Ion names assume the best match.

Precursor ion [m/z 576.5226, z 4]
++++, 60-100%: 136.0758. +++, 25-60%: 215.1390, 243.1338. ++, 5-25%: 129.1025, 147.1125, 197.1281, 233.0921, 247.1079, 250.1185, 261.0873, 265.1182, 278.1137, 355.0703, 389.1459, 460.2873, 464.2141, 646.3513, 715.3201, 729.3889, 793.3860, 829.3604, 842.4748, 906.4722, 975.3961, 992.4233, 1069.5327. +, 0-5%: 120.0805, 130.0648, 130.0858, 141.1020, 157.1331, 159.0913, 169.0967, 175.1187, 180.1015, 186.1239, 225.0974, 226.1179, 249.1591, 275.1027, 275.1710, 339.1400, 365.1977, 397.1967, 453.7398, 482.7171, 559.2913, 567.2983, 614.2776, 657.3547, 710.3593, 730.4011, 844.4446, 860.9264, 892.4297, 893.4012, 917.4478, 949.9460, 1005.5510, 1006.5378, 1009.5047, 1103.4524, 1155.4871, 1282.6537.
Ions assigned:
| m/z | ion |
|---|---|
| 129.1025 | y1-H2O |
| 130.0858 | y1-NH3 |
| 136.0758 | immonium Y |
| 147.1125 | y1 |
| 215.1390 | a2 |
| 225.0974 | internal-SH |
| 243.1338 | b2 |
| 250.1185 | internal-YN-CO |
| 275.1710 | y2 |
| 278.1137 | internal-YN |
| 339.1400 | internal-NSH |
| 365.1977 | y6-CH4SO^2 |
| 397.1967 | y6^2 |
| 453.7398 | y7^2 |
| 460.2873 | y3 |
| 646.3513 | y5 |
| 710.3593 | y11^2 |
| 729.3889 | y6-CH4SO |
| 793.3860 | y6 |
| 829.3604 | b13^2 |
| 842.4748 | y7-CH4SO |
| 892.4297 | y14^2 |
| 906.4722 | y7 |
| 1069.5327 | y8 |
| 1282.6537 | y10 |
Putative peptide: LEYNYNSHNVYIM(+15.99)ADK(+57.02)QK, 75%
Precursor neutral mass: 2302.061 Da

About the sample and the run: Proteolysis: trypsin. The mass spectrometer used was Q Exactive Plus, with HCD as the fragmentation method.